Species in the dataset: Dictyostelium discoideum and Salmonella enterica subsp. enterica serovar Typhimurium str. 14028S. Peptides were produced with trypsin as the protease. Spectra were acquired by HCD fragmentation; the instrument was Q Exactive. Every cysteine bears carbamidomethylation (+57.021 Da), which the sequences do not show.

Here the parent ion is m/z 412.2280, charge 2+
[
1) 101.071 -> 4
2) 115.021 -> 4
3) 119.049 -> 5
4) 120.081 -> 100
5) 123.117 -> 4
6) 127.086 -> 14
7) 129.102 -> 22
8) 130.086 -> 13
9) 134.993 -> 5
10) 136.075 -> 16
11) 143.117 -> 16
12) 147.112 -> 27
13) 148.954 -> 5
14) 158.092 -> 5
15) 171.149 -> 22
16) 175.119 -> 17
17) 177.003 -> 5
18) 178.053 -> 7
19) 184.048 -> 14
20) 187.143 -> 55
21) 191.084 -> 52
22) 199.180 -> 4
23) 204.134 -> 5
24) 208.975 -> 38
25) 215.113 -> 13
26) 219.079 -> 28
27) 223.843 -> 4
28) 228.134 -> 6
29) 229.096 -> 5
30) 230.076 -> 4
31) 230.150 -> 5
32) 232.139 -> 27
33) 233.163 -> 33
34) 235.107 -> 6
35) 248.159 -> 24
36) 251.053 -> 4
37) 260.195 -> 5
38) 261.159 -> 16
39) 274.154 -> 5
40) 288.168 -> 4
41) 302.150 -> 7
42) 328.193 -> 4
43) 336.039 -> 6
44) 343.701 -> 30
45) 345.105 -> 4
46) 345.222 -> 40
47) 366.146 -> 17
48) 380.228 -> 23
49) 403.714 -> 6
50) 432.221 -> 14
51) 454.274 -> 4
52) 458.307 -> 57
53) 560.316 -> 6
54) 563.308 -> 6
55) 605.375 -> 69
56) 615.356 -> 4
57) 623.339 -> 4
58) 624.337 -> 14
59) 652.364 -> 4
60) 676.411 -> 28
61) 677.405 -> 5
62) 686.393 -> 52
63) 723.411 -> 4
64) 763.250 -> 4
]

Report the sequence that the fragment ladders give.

The precursor at m/z 412.2280 with charge 2+ has a neutral mass of 822.441 Da.

y fragments, read from the C-terminus, starting with one water and one proton (19.018):
y1 175.119: +156.101 = R
y2 232.139: +57.020 = G
y3 345.222: +113.083 = L/I
y4 458.307: +113.085 = L/I
y5 605.375: +147.068 = F
y6 676.411: +71.036 = A
Difference between MH+ and the last y ion: 147.04 = M(+15.99)

Series: b; read from: N-terminus; start: a proton (1.007):
b2 219.079: +218.072 = possibly A + M(+15.99), or M + S
b3 366.146: +147.067 = F

The matching peptide is M[+15.9949]AFLIGR; 822.442 Da is its calculated mass. The steps do not tell L from I, so the letters chosen there are not shown by the ladders.

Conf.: very strong, 99%
Matched peaks: {"175.119": "y1", "232.139": "y2", "345.222": "y3", "458.307": "y4", "605.375": "y5", "676.411": "y6", "219.079": "b2", "366.146": "b3", "158.092": "y1-NH3", "215.113": "y2-NH3", "328.193": "y3-NH3", "302.150": "b3-CH4SO", "191.084": "a2", "380.228": "precursor-CH4SO++", "403.714": "precursor-NH3++", "233.163": "FL-CO internal", "261.159": "FL internal", "120.081": "imm(F)"}